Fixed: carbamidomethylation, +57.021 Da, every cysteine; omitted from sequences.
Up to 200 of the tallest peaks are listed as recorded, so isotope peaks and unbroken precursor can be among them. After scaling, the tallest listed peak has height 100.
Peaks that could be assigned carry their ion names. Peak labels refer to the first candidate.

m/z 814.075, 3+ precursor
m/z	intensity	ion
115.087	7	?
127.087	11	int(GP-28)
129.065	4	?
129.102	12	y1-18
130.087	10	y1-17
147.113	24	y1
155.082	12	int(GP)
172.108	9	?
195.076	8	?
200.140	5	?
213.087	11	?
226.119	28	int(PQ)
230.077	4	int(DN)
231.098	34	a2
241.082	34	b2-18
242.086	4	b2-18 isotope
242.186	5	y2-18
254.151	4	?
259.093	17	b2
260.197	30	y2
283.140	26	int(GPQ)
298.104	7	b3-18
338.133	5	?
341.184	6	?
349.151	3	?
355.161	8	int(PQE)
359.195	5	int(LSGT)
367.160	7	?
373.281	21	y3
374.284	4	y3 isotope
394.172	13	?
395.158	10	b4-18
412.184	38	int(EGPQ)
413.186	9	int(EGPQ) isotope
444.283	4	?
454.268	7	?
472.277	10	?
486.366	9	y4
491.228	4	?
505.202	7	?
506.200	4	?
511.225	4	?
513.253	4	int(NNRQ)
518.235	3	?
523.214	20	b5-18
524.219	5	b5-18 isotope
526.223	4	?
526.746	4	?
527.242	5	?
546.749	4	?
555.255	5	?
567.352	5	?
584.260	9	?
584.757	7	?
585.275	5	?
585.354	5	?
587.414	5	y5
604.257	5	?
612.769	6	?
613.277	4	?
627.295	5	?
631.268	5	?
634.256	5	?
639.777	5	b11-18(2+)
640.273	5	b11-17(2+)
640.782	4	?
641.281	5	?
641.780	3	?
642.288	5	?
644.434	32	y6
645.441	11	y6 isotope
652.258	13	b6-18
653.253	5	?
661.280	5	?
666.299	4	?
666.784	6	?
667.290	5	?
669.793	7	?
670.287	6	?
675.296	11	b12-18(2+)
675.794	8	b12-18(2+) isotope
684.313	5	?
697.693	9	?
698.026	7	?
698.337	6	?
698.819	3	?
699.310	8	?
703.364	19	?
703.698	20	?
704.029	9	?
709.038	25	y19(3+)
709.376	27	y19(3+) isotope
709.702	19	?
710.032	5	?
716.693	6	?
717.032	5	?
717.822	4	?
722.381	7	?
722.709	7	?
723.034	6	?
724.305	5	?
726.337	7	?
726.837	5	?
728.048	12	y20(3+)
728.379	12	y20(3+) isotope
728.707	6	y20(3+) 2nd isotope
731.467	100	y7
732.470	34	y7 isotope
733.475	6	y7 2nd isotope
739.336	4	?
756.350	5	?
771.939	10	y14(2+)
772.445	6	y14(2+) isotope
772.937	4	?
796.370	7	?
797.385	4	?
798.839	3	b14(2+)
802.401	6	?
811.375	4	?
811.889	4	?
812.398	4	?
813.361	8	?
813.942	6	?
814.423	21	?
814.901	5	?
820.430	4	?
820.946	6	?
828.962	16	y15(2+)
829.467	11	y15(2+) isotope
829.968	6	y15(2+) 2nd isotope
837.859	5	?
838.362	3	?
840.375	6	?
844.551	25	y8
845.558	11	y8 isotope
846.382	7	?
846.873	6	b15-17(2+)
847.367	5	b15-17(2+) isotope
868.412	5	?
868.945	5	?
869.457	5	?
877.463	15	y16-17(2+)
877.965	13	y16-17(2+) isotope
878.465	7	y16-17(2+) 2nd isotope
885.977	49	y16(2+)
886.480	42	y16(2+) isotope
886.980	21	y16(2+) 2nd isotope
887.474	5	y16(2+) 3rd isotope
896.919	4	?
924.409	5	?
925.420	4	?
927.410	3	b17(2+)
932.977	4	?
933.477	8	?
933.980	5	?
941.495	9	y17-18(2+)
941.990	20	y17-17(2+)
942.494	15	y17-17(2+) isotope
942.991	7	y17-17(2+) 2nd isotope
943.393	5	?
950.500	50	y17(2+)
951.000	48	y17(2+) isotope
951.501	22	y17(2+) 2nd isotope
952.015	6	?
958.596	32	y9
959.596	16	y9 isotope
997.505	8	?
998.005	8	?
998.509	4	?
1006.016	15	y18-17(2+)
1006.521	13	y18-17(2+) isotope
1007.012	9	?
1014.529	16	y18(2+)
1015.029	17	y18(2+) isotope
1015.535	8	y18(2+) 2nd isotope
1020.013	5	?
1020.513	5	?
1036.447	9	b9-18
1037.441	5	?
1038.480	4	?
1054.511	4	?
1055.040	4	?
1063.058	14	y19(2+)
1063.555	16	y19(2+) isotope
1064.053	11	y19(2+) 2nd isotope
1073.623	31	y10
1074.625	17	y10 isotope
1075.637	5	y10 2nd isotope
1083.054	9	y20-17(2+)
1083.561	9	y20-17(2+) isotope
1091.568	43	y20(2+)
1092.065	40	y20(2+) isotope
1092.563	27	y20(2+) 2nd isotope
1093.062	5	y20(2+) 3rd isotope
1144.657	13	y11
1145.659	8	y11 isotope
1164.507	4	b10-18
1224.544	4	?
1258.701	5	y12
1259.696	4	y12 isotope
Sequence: EEGPQENNRQNADNLSGTLLLK
Probability correct: 0.99
Modified residues: none
Chemical formula: C100H166N32O39
Intensity explained: 70%
Order not shown by the fragments: R9-Q10

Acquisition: Conditions of this sample: run type: standard. Precursor fragmentation: HCD. Sample: chemically synthesised peptides.